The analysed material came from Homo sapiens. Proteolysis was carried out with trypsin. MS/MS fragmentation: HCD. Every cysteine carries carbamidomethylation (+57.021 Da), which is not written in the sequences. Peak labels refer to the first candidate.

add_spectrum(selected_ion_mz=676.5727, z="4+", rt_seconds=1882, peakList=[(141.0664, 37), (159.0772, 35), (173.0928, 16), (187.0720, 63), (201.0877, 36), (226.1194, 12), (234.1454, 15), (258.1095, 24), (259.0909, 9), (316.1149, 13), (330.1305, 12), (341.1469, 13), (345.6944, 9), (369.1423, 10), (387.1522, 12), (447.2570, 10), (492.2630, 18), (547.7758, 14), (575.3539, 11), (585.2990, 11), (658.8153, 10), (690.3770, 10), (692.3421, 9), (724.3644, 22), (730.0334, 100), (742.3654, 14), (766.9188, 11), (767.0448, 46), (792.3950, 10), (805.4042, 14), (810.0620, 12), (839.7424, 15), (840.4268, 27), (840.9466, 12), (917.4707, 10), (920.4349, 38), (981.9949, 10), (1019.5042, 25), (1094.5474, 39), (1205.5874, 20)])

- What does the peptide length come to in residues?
  Its length is 23 residues.

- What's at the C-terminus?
  Lysine (K).

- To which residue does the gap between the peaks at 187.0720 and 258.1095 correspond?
  The residue matching the gap of 71.0375 is alanine (A), residue mass 71.0371.

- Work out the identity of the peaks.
  159.0772  a2
173.0928  int(AE-CO)
187.0720  b2
201.0877  int(AE)
226.1194  int(PQ)
234.1454  y2
258.1095  b3
259.0909  int(EE)
316.1149  int(DAE)
330.1305  int(AEE)
345.6944  y6^2
369.1423  b4-H2O
387.1522  b4
447.2570  y4
575.3539  y5
658.8153  y11-NH3^2
690.3770  y6
730.0334  y18^3
742.3654  int(PQEHIH)
792.3950  y13^2
805.4042  y7
839.7424  y21^3
840.4268  y14-NH3^2
917.4707  y15^2
920.4349  y8
981.9949  y16^2
1019.5042  y9
1094.5474  y18^2
1205.5874  y10

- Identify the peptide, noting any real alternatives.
  ADAEEPQEHIHIQWVDDDKNVSK
Confidence: secure

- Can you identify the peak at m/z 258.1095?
  For m/z 258.1095, the assignment is b3: the first 3 residues (ADA), charge 1+.

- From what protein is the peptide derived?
  Zinc finger FYVE domain-containing protein 9 (ZFYVE9, O95405), residues 1255 to 1277.

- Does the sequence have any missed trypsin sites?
  1, C-terminal to K19.

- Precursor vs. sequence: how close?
  The error is +1.6 ppm relative to the theoretical m/z of 676.5716.